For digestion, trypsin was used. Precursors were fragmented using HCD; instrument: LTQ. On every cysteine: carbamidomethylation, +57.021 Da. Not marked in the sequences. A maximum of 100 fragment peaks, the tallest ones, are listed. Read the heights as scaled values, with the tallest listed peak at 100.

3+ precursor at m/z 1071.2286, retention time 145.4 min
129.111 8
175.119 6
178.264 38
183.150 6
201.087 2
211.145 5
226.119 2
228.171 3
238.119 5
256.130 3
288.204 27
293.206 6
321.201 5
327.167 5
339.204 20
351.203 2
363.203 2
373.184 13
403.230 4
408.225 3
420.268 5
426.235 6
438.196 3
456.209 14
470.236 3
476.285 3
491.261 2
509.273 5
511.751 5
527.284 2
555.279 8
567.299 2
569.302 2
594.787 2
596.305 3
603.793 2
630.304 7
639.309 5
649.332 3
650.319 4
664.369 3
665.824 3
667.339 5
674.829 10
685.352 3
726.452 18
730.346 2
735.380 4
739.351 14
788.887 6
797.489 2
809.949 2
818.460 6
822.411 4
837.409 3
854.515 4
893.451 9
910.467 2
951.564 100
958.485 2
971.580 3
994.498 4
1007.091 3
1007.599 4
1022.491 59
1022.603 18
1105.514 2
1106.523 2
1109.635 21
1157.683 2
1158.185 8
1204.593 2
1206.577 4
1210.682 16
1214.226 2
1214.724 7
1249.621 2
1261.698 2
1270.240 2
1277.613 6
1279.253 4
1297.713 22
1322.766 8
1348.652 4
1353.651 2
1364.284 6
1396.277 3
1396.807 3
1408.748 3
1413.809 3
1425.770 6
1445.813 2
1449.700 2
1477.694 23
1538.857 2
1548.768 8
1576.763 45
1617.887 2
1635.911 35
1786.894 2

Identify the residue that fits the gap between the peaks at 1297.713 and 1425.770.
The peaks are 128.057 apart, matching glutamine (Q) with residue mass 128.059.

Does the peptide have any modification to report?
No, there is none to report.

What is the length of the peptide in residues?
The peptide has 32 residues.

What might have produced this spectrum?
RSEPPPASAEPSAAEVPLQSTSAPGAPLLDLR (confidence 0.99)

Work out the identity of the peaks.
175.119,y1+
183.150,int PL-CO
201.087,int AE
211.145,int PL
226.119,int APG
238.119,int PAS-H2O
256.130,int PAS
288.204,y2+
327.167,int PASA
339.204,int PLQ
363.203,int PPPA
373.184,b3+
403.230,y3+
426.235,int PLQS
456.209,int PASAE
470.236,b4+
476.285,y9++
511.751,b10++
527.284,int PLQST
555.279,int PSAAEV
594.787,b12-H2O++
603.793,b12++
630.304,b13-H2O++
639.309,b13++
665.824,b14-H2O++
674.829,b14++
726.452,y6+
730.346,b15-H2O++
735.380,b7+
739.351,b15++
788.887,b16++
797.489,y7+
809.949,y16-NH3++
818.460,y16++
822.411,b8+
837.409,b17++
854.515,y8+
893.451,b9+
951.564,y9+
994.498,a10+
1022.491,b10+
1022.603,y10+
1109.635,y11+
1206.577,b12+
1210.682,y12+
1249.621,a13+
1277.613,b13+
1297.713,y13+
1348.652,b14+
1408.748,y14-NH3+
1425.770,y14+
1449.700,a15+
1477.694,b15+
1538.857,y15+
1548.768,a16+
1576.763,b16+
1617.887,y16-H2O+
1635.911,y16+
1786.894,b18+